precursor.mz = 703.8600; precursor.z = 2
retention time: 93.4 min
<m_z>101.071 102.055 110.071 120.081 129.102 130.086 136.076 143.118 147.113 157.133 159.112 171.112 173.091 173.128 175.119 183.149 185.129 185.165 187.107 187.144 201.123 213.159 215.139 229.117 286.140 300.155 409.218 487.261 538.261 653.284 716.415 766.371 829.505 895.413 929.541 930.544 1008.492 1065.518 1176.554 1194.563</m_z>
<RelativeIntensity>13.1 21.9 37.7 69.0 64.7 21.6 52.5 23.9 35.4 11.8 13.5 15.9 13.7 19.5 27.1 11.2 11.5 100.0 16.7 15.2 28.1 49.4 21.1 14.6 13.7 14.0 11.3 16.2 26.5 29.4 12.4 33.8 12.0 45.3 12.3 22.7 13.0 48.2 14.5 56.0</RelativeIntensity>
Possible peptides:
1. IVQ(deam)GLEIDEFSR (almost certain)
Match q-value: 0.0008
Peak identities: 185.165 [a2+], 120.081 [imm(F)], 1194.563 [y10+], 213.159 [b2+], 1065.518 [y9+], 895.413 [y7+], 766.371 [y6+], 653.284 [y5+], 201.123 [internal VQ(deam)-CO], 175.119 [y1+], 538.261 [y4+], 143.118 [internal GL-CO], 102.055 [imm(E)], 171.112 [internal GL], 229.117 [internal VQ(deam)], 1176.554 [y10-H2O+], 300.155 [internal Q(deam)GL], 286.140 [internal VQ(deam)G], 1008.492 [y8+], 409.218 [y3+]

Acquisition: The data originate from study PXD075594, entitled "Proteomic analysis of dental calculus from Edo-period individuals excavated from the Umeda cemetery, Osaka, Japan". Calculus (<10 mg) decalcified with EDTA (Tryps-IN protocol); EDTA supernatant and washed pellet fractions digested with trypsin and Lys-C, C18 StageTip cleanup; LC-MS/MS on Orbitrap Q Exactive Plus. The sample: organism: Homo sapiens; material: dental calculus (archaeological). Proteins were digested with trypsin. How were the spectra acquired? On Q Exactive Plus, using HCD.